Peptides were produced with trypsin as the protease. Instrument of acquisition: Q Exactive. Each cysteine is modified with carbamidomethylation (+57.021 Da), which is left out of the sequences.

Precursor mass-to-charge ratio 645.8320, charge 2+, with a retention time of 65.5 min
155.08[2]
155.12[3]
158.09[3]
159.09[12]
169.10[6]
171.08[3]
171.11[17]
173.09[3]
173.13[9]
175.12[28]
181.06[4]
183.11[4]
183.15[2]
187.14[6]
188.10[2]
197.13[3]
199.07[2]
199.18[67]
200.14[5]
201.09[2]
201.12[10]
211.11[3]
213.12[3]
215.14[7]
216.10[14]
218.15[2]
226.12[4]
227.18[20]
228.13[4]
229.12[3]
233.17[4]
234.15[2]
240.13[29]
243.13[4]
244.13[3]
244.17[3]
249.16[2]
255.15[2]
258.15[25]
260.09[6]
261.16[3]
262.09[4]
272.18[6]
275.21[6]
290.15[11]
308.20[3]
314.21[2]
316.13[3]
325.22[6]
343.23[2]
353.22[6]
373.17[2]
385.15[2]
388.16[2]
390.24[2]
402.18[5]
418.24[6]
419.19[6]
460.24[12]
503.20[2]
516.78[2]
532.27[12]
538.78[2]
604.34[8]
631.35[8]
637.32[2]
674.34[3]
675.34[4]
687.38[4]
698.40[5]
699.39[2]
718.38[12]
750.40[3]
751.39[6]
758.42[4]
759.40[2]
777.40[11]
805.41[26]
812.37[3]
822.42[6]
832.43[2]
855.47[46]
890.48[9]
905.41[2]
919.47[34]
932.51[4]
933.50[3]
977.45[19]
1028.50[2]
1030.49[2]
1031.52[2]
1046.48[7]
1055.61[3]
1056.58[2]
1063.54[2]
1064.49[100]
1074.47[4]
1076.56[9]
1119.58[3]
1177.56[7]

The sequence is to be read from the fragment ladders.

With a charge of 2+, the precursor at m/z 645.8320 amounts to 1289.649 Da as a neutral molecule.

From the C-terminus, the y series, with water plus one proton (19.018) as its origin:
y1 175.12: +156.10 = R
y2 290.15: +115.03 = D
y3 419.19: +129.04 = E
y4 532.27: +113.08 = L/I
y5 631.35: +99.08 = V
y6 718.38: +87.03 = S
y7 805.41: +87.03 = S
y9 977.45: +172.04 = a gap that may be D + G (this step gives no order)
y10 1064.49: +87.04 = S
y11 1177.56: +113.07 = L/I
Between the last y ion and the whole peptide (MH+): 113.10 = L/I

With a proton (1.007) as the starting point, the b ladder from the N-terminus reads:
b2 227.18: +226.17 = a mass that would fit L/I + L/I
b3 314.21: +87.03 = S

That gives LLS[172.04 Da]SSVLEDR; these steps do not settle the rest. Any L could be I.

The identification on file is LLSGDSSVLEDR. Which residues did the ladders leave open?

- GD: calculated 172.048, observed 172.04
Whole peptide: calculated 1289.646 Da, measured 1289.649.

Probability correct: 99%
Annotation: 1064.49 is y10, 199.18 is a2, 240.13 is internal LSG-H2O, 175.12 is y1, 805.41 is y7, 258.15 is internal LSG, 227.18 is b2, 977.45 is y9, 532.27 is y4, 718.38 is y6, 290.15 is y2, 201.12 is internal LS, 173.13 is internal LS-CO, 631.35 is y5, 215.14 is internal LE-CO, 1046.48 is y10-H2O, 1177.56 is y11, 353.22 is b4-H2O, 419.19 is y3, 260.09 is internal SGD, 243.13 is internal LE, 183.11 is internal LS-H2O, 158.09 is y1-NH3, 314.21 is b3, 637.32 is prec-NH3²⁺, 373.17 is internal LSGD